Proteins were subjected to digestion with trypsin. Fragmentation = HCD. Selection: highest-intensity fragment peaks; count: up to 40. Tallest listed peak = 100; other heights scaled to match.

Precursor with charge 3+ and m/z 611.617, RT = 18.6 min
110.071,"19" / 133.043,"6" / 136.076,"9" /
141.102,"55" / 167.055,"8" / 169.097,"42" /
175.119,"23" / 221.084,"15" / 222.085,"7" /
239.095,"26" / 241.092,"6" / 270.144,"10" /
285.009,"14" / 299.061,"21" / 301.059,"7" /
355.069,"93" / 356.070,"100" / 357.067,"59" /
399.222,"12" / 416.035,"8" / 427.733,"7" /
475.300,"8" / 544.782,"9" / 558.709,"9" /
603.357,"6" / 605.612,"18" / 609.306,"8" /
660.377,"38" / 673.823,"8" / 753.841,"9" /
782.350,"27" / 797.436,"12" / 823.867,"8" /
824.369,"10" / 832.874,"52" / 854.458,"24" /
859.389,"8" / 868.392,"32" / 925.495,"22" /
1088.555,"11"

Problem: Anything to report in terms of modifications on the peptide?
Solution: Yes (carbamidomethylation on C5).

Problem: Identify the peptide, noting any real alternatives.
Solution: PATGC[Carbamidomethyl]EEYAGHGQATKR (99%)

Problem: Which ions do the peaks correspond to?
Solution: 110.071 -> Imm-H; 133.043 -> Imm-C(cam); 136.076 -> Imm-Y; 141.102 -> a2; 169.097 -> b2; 175.119 -> y1; 270.144 -> b3; 399.222 -> y7^2; 427.733 -> y8^2; 475.300 -> y4; 544.782 -> y10^2; 603.357 -> y5; 605.612 -> p-H2O^3; 609.306 -> y11^2; 660.377 -> y6; 673.823 -> y12^2; 753.841 -> y13^2; 782.350 -> y14^2; 797.436 -> y7; 823.867 -> y15-H2O^2; 824.369 -> y15-H2O^2 isotope; 832.874 -> y15^2; 854.458 -> y8; 859.389 -> y16-H2O^2; 868.392 -> y16^2; 925.495 -> y9; 1088.555 -> y10